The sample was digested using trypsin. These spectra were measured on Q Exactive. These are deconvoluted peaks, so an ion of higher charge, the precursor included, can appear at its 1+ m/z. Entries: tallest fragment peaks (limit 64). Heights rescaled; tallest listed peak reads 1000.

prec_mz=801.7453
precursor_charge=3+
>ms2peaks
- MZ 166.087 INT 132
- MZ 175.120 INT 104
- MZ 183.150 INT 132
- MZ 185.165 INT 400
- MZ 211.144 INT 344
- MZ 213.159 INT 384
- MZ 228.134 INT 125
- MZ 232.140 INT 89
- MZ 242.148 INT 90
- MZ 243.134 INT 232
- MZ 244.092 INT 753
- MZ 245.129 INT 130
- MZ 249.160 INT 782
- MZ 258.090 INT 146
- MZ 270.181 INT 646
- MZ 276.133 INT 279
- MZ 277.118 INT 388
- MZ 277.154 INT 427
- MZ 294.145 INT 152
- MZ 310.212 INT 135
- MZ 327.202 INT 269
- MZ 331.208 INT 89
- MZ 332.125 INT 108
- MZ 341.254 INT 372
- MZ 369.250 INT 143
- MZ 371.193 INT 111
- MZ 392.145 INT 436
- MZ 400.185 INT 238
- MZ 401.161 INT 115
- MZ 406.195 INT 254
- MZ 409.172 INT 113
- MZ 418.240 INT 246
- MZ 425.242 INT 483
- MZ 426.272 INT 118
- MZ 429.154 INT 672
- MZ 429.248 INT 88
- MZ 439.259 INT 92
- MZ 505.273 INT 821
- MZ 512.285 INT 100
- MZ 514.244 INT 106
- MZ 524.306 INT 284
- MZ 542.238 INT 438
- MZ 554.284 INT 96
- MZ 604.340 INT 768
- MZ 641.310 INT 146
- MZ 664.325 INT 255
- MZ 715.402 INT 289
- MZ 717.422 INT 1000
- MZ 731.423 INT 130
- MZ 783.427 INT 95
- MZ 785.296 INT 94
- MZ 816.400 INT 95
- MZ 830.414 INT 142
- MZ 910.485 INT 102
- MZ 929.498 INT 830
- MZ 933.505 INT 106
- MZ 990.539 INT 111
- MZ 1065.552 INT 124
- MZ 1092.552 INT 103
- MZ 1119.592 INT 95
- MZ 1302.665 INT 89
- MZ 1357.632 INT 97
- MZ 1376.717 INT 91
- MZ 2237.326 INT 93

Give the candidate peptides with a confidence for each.
YIEPIVDVPC[Carbamidomethyl]GNIVGLVGVDQF [99%]

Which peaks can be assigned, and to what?
| m/z | ion |
|---|---|
| 166.09 | y1+ |
| 249.16 | a2+ |
| 270.18 | int(IVG) |
| 276.13 | y2-H2O+ |
| 277.12 | y2-NH3+ |
| 277.15 | b2+ |
| 294.15 | y2+ |
| 310.21 | int(PIV) |
| 327.20 | int(NIV) |
| 369.25 | int(VGLV) |
| 371.19 | int(VGVD) |
| 392.15 | y3-NH3+ |
| 400.19 | int(GVDQ) |
| 406.20 | b3+ |
| 409.17 | y3+ |
| 425.24 | int(PIVD) |
| 429.15 | int(PC[Carbamidomethyl]GN) |
| 524.31 | int(PIVDV) |
| 542.24 | int(PC[Carbamidomethyl]GNI) |
| 641.31 | int(PC[Carbamidomethyl]GNIV) |
| 664.33 | y6+ |
| 715.40 | b6+ |
| 830.41 | b7+ |
| 929.50 | b8+ |
| 933.51 | y9+ |
| 1357.63 | b12+ |

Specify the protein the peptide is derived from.
Tr-type G domain-containing protein (NEMVEDRAFT_v1g162182, A7RSB9), residues 429 to 450.

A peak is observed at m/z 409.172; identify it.
The ion y3+ accounts for m/z 409.172: the last 3 residues (DQF), charge 1+.